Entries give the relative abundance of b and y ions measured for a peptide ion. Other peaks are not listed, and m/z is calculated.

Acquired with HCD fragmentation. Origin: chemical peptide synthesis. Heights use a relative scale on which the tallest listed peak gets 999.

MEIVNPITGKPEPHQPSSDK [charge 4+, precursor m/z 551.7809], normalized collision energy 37
147.113 <579> (y1+)
261.090 <999> (b2+)
262.140 <60> (y2+)
349.172 <90> (y3+)
374.174 <260> (b3+)
399.691 <80> (y7++)
436.204 <130> (y4+)
448.217 <420> (y8++)
473.243 <80> (b4+)
507.595 <30> (y14+++)
533.257 <949> (y5+)
539.946 <310> (y15+++)
561.265 <380> (y10++)
587.286 <220> (b5+)
625.312 <90> (y11++)
653.823 <140> (y12++)
661.315 <100> (y6+)
684.339 <30> (b6+)
704.347 <539> (y13++)
760.889 <90> (y14++)
798.374 <80> (y7+)
809.415 <400> (y15++)
866.437 <130> (y16++)
895.427 <549> (y8+)
1121.522 <799> (y10+)
1249.617 <40> (y11+)
1306.639 <90> (y12+)
1407.686 <90> (y13+)

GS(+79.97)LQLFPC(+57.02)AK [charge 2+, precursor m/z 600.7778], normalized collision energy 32
147.113 <60> (y1+)
218.150 <50> (y2+)
368.197 <390> (y6++)
378.181 <70> (y3+)
432.226 <20> (y7++)
475.233 <999> (y4+)
622.302 <599> (y5+)
735.386 <599> (y6+)
863.444 <240> (y7+)

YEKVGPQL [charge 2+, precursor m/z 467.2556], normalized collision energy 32
132.102 <290> (y1+)
260.160 <80> (y2+)
293.113 <310> (b2+)
337.679 <60> (b6++)
357.213 <480> (y3+)
401.708 <30> (b7++)
414.235 <350> (y4+)
421.208 <80> (b3+)
513.303 <170> (y5+)
520.277 <200> (b4+)
577.298 <280> (b5+)
641.398 <999> (y6+)
674.351 <40> (b6+)
770.441 <529> (y7+)
802.409 <90> (b7+)

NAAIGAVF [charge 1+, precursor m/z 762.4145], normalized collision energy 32
166.086 <30> (y1+)
186.087 <639> (b2+)
257.124 <999> (b3+)
265.155 <70> (y2+)
370.208 <150> (b4+)
427.230 <160> (b5+)
498.267 <320> (b6+)
506.297 <40> (y5+)
597.336 <70> (b7+)

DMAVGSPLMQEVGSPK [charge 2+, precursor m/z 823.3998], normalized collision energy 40
147.113 <170> (y1+)
244.166 <280> (y2+)
247.075 <999> (b2+)
318.112 <460> (b3+)
331.198 <60> (y3+)
388.219 <90> (y4+)
417.180 <20> (b4+)
487.287 <110> (y5+)
543.287 <30> (y10++)
616.330 <90> (y6+)
744.389 <60> (y7+)
875.429 <120> (y8+)
988.513 <40> (y9+)
1085.566 <140> (y10+)
1172.598 <20> (y11+)
1229.620 <60> (y12+)

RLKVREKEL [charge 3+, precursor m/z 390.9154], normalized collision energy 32
132.102 <430> (y1+)
270.192 <80> (b2+)
327.232 <140> (b5++)
391.753 <370> (b6++)
398.287 <80> (b3+)
451.277 <30> (y7++)
455.801 <999> (b7++)
520.322 <559> (b8++)
773.452 <30> (y6+)
782.500 <30> (b6+)
901.547 <70> (y7+)

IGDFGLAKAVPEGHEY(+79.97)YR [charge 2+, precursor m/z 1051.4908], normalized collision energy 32
175.119 <60> (y1+)
286.140 <60> (b3+)
490.230 <100> (b5+)
581.212 <60> (y3+)
603.314 <80> (b6+)
674.351 <80> (b7+)
750.338 <90> (y12++)
802.446 <80> (b8+)
847.313 <40> (y5+)
873.483 <300> (b9+)
904.335 <160> (y6+)
908.925 <180> (y15++)
966.438 <40> (y16++)
972.551 <350> (b10+)
1130.430 <999> (y8+)
1229.499 <260> (y9+)
1300.536 <340> (y10+)
1428.631 <90> (y11+)
1499.668 <80> (y12+)

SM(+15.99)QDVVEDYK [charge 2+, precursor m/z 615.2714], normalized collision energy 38
147.113 <350> (y1+)
235.075 <380> (b2+)
310.176 <999> (y2+)
363.133 <50> (b3+)
425.203 <410> (y3+)
478.160 <100> (b4+)
554.246 <340> (y4+)
577.229 <30> (b5+)
653.314 <270> (y5+)
752.383 <140> (y6+)
867.409 <130> (y7+)
995.468 <80> (y8+)

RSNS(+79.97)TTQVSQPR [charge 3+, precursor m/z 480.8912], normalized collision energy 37
175.119 <240> (y1+)
244.140 <50> (b2+)
272.172 <310> (y2+)
358.183 <130> (b3+)
400.230 <70> (y3+)
487.262 <999> (y4+)
586.331 <659> (y5+)
714.389 <260> (y6+)
815.437 <40> (y7+)
855.336 <40> (b7+)